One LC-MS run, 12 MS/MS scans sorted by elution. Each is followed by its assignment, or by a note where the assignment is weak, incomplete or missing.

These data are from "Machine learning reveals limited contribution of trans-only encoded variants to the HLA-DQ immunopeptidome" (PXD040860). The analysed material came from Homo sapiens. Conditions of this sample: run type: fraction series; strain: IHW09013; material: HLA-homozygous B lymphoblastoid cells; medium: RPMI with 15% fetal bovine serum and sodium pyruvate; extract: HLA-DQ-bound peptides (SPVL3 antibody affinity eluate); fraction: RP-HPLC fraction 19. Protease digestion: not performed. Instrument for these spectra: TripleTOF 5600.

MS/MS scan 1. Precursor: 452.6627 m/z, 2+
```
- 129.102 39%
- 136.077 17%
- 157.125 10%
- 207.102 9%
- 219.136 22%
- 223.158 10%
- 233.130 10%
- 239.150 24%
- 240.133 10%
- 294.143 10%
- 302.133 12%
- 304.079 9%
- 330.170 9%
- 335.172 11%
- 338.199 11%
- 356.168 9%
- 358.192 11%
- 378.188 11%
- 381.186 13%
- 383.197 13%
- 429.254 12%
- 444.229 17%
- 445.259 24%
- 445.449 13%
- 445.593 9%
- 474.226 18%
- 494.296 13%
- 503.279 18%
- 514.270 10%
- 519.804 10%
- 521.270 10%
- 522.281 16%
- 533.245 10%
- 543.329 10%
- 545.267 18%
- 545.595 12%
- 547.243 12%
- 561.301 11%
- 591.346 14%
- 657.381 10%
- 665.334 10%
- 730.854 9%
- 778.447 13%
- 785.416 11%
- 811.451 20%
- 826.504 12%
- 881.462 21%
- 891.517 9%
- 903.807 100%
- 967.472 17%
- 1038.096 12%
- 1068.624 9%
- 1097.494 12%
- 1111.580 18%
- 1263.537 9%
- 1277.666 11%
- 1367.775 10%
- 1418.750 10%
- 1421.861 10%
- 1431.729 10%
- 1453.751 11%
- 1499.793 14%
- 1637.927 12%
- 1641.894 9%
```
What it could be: no confident match

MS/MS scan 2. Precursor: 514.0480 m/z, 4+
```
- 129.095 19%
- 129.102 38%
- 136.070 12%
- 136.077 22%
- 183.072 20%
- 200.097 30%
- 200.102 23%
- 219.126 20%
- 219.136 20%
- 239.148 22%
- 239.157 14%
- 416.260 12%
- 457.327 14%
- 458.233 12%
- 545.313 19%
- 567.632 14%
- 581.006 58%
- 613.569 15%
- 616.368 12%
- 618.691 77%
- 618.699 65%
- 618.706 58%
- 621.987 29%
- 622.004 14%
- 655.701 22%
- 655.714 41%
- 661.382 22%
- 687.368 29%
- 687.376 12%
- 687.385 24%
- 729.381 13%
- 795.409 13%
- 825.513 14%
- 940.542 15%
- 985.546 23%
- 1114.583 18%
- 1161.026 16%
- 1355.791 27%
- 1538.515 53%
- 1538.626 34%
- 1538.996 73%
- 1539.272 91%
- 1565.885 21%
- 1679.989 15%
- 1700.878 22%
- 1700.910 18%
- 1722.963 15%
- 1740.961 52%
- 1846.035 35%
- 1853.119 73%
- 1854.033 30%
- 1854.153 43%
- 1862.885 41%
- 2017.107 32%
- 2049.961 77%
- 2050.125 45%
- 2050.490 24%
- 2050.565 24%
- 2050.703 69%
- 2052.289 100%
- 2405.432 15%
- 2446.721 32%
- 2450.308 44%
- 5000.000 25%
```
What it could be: {"AQITQRKLEAARAAEQLR": "very strong"}
What each peak is:
ion	m/z
y16+++	618.691
y15+++	581.006
y15	1740.961
y16	1854.033
y12	1355.791
y9	985.546
b2	200.102
y17+++	661.382
b2-NH3	183.072
y4	545.313
y10	1114.583
y15-H2O	1722.963
y6	687.376
y3	416.260

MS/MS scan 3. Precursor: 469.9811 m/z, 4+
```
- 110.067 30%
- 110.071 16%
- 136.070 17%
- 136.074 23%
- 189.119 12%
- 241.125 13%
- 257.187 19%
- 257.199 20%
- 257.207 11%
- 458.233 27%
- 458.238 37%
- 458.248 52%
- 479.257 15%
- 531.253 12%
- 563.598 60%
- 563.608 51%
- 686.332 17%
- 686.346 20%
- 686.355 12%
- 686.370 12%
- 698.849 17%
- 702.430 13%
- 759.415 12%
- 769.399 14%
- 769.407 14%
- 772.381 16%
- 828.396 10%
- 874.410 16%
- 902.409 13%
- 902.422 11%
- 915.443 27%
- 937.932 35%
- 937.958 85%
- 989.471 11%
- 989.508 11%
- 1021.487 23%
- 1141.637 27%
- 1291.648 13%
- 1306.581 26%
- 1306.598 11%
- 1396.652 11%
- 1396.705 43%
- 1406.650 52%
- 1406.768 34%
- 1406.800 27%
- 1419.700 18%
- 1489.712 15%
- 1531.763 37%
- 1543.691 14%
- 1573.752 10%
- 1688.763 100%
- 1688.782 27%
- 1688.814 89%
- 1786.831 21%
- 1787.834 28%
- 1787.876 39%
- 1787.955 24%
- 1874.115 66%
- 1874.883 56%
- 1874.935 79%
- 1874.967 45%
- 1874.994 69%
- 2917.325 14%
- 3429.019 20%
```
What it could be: {"IGMRVEVYGCSYKSDVA": "weak"}
What each peak is:
ion	m/z
b15+++	563.598
b4	458.248
b16	1787.834
b15	1688.782
imm(Y)	136.074
y13	1419.700
y7	769.399
b6	686.370
y2	189.119
b14	1573.752

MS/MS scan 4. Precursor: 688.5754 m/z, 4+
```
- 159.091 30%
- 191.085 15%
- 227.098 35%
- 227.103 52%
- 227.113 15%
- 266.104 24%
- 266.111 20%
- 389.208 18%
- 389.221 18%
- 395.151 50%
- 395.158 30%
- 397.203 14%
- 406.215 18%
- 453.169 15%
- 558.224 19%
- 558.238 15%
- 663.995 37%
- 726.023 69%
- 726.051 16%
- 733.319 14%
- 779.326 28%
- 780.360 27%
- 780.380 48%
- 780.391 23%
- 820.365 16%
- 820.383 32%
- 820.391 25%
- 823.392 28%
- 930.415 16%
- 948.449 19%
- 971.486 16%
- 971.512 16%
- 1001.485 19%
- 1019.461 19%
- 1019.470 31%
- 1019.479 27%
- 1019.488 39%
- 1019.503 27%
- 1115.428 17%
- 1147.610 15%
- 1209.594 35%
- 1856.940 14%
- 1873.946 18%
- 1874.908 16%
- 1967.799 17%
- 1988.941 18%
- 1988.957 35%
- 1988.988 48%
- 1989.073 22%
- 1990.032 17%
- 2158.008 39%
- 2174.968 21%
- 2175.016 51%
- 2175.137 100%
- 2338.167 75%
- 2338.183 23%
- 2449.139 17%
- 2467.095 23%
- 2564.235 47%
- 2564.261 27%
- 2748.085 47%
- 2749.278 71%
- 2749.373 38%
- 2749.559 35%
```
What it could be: {"EGPEYWDQETRNVKAQSQTDRVD": "very strong"}
What each peak is:
ion	m/z
y18+++	726.023
y19+++	780.380
y18-H2O	2158.008
y17+++	663.995
y7	820.383
b4-H2O	395.158
imm(W)	159.091
y20+++	823.392
y9	1019.479
b3-H2O	266.111
y8	948.449
b5-H2O	558.224
y9-H2O	1001.485
y3	389.208
y8-H2O	930.415
y16	1874.908
y16-H2O	1856.940

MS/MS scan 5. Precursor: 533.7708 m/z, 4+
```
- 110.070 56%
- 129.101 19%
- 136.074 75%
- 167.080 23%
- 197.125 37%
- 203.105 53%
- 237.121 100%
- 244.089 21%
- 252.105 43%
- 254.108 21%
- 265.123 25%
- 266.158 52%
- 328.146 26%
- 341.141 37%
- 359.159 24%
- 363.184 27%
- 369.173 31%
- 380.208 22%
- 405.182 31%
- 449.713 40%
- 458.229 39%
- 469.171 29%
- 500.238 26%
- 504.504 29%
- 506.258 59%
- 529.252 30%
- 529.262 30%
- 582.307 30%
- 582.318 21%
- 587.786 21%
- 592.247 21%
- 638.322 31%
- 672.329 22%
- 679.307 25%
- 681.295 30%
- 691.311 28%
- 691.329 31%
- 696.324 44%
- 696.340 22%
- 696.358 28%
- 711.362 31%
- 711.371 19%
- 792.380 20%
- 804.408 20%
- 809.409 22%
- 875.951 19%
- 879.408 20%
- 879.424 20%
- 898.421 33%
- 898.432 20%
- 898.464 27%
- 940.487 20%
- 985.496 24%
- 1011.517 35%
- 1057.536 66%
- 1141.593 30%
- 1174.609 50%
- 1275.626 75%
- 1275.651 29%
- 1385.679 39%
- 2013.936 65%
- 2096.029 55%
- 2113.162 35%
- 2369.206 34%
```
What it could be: {"VPSSSLGTQTYICNVNHKPS": "strong"}
What each peak is:
ion	m/z
y11	1275.626
imm(Y)	136.074
y9++	506.258
imm(H)	110.070
y2	203.105
b3-H2O	266.158
y10	1174.609
y8++	449.713
y12-H2O	1385.679
b5	458.229
b2	197.125
y9	1011.517
y8	898.421
p+++	711.362
y11++	638.322
p-H2O++++	529.262
y5	582.307
int. PSSS	359.159
int. NHK	380.208
y10++	587.786
b10-H2O	940.487
b8-H2O	711.371

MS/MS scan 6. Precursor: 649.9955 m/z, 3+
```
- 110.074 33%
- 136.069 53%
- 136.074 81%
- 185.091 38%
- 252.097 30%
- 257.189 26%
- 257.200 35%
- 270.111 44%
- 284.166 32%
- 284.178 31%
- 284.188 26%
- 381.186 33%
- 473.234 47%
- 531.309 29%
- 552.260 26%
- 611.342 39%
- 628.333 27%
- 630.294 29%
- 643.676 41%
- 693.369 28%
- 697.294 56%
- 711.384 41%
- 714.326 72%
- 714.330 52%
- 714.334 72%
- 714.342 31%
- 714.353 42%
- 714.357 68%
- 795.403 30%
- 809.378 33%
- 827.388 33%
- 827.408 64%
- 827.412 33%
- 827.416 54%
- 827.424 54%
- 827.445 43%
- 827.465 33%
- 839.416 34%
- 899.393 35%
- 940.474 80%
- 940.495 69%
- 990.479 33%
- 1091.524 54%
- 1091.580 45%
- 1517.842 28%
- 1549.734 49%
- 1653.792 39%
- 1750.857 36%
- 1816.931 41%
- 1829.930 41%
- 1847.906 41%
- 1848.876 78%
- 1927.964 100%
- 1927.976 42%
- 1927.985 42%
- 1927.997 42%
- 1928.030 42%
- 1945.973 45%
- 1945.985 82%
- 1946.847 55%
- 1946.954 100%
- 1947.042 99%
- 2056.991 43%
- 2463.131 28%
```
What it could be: {"VPSSSLGTQTYICNVNHK": "strong"}
What each peak is:
ion	m/z
imm(Y)	136.074
b10-H2O	940.474
y17	1848.876
y6	714.334
y6-NH3	697.294
y9	1091.524
y7	827.416
b8-H2O	711.384
b9-H2O	839.416
y8	990.479
y3-NH3	381.186
imm(H)	110.074
b3	284.166
b7	628.333

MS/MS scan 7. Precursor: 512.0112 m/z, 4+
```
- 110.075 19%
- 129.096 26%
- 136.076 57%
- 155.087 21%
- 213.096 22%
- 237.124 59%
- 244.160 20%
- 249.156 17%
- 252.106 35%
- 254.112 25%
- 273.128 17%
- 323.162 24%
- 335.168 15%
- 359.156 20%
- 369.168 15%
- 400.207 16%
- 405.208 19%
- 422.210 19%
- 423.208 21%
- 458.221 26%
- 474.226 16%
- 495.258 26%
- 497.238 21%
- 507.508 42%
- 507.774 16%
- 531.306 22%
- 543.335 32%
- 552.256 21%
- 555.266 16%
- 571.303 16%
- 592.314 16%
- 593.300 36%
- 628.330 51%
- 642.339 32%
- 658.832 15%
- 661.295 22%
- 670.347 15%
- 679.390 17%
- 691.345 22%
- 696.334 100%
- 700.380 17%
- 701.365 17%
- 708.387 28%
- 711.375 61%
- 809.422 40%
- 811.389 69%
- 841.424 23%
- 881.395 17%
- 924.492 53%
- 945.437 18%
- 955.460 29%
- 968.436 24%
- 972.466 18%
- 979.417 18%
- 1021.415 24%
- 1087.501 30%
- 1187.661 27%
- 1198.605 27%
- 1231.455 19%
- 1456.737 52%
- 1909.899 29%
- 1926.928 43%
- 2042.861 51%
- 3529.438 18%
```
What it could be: {"VPSSSLGTQTYICNVNHKP": "very strong"}
What each peak is:
ion	m/z
y7	811.389
b8-H2O	711.375
imm(Y)	136.076
y8	924.492
y13-H2O	1456.737
b7	628.330
p-H2O++++	507.508
y9	1087.501
y6	708.387
y4	495.258
b5	458.221
y6-NH3	691.345
int. PSSS	359.156
y2	244.160
b6	571.303
y11++	658.832

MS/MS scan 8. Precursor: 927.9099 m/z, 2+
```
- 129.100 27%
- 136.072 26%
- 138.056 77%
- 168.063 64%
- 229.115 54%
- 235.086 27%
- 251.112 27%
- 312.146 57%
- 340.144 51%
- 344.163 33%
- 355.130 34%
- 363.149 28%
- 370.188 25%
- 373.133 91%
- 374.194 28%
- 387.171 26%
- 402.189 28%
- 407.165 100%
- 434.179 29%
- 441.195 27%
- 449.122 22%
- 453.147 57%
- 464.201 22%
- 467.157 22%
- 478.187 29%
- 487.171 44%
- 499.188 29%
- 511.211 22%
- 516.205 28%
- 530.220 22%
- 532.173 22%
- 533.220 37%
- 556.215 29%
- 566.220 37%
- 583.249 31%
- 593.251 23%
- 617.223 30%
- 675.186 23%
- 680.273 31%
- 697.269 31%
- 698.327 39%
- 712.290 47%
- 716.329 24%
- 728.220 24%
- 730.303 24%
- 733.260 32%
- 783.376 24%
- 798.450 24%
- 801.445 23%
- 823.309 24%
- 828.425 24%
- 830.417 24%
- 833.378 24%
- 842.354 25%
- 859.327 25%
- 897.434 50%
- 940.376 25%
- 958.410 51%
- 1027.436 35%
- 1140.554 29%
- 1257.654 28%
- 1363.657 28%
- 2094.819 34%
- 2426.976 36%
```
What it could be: {"LDEENEEVSINSQGEY": "strong"}
What each peak is:
ion	m/z
int. EEN	373.133
b2	229.115
b8	958.410
b3-H2O	340.144
b6-H2O	712.290
y5-NH3	566.220
b9-H2O	1027.436
int. EEN-H2O	355.130
y5	583.249
y6	697.269
y6-NH3	680.273
y4-H2O	478.187
b8-H2O	940.376
b7	859.327
b6	730.303

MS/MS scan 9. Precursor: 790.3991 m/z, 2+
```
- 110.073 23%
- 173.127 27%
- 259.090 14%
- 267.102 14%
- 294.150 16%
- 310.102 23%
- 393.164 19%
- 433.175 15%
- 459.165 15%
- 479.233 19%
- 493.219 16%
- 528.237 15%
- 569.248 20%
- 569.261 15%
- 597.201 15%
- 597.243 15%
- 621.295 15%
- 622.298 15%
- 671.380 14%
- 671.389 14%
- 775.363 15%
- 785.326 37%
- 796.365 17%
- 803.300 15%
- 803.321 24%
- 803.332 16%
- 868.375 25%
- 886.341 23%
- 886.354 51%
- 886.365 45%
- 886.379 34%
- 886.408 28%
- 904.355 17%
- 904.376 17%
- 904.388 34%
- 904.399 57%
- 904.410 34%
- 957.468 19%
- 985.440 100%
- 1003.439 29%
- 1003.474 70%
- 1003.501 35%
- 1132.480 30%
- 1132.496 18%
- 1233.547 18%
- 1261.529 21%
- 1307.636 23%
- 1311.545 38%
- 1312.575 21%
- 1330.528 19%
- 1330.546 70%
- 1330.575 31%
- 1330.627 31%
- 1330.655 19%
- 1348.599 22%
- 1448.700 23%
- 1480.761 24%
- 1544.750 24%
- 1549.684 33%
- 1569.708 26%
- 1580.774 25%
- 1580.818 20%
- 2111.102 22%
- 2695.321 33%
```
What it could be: {"VTPQDDLSEFTSKL": "weak"}
What each peak is:
ion	m/z
b9	985.440
a2	173.127
y13	1480.761
b13	1448.700
b11	1233.547
b10	1132.496
y10-NH3++	569.261

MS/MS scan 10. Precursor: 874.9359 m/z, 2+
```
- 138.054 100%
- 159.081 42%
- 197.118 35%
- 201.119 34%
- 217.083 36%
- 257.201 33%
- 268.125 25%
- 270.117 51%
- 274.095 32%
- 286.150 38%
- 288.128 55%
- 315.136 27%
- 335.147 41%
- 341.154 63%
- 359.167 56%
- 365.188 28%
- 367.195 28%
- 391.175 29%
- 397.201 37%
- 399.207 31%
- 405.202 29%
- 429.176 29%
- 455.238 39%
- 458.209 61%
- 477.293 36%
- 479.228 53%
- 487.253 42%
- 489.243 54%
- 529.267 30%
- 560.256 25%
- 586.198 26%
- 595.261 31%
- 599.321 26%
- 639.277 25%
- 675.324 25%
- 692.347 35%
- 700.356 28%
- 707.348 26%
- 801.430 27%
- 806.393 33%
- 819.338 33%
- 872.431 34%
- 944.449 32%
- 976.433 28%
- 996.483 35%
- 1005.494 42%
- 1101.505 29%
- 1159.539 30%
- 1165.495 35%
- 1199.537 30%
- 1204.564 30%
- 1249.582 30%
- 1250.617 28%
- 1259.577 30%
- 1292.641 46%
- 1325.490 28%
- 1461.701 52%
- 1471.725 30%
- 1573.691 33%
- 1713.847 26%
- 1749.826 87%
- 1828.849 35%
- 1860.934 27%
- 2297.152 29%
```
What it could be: {"WTAVDTAAQISEQKSN": "strong"}
What each peak is:
ion	m/z
b3-H2O	341.154
y8-H2O++	458.209
b3	359.167
b2	288.128
y14	1461.701
b2-H2O	270.117
y6	692.347
b9	944.449
y10-H2O++	529.267
y11-NH3	1159.539

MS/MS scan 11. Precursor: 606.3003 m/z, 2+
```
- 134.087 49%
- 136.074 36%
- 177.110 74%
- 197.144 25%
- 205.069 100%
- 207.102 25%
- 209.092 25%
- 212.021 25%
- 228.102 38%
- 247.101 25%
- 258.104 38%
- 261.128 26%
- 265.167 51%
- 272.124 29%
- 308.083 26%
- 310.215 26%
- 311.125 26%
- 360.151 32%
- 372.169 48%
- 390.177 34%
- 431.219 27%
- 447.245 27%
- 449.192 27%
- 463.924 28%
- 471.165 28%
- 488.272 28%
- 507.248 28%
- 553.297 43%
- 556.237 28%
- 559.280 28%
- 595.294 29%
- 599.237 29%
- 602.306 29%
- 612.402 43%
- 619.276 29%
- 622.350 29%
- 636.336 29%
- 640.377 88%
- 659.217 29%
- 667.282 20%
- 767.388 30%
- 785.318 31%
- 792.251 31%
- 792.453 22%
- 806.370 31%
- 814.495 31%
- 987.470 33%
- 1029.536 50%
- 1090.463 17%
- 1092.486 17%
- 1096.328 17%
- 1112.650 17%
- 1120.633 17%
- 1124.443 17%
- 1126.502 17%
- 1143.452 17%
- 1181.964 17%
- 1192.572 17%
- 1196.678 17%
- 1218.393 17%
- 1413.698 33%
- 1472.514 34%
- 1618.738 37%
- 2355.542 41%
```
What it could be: no reliable match

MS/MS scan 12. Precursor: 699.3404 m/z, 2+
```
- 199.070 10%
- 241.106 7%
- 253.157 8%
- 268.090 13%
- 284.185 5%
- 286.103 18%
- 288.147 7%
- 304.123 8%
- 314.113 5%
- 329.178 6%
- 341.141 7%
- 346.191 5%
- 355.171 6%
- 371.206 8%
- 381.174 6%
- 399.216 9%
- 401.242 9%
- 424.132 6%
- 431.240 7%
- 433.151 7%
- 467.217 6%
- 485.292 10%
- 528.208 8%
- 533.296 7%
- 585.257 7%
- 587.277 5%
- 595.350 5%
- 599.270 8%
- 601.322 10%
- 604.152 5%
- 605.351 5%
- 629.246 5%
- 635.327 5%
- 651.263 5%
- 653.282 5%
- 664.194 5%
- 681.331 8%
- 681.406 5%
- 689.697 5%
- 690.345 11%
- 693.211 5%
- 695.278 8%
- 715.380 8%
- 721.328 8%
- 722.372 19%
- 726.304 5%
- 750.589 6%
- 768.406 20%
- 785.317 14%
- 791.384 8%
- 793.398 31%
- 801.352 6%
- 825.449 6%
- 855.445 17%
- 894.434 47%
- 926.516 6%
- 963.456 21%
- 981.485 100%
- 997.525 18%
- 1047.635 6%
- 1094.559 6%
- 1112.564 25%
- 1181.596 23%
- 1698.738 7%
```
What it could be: {"CISHEINPSAIVD": "weak"}
What each peak is:
ion	m/z
b9	981.485
b8	894.434
y11	1181.596
b9-H2O	963.456
p-H2O++	690.345
y6	601.322
y4-H2O	399.216
y7	715.380
b3	304.123
y10	1094.559
y3	346.191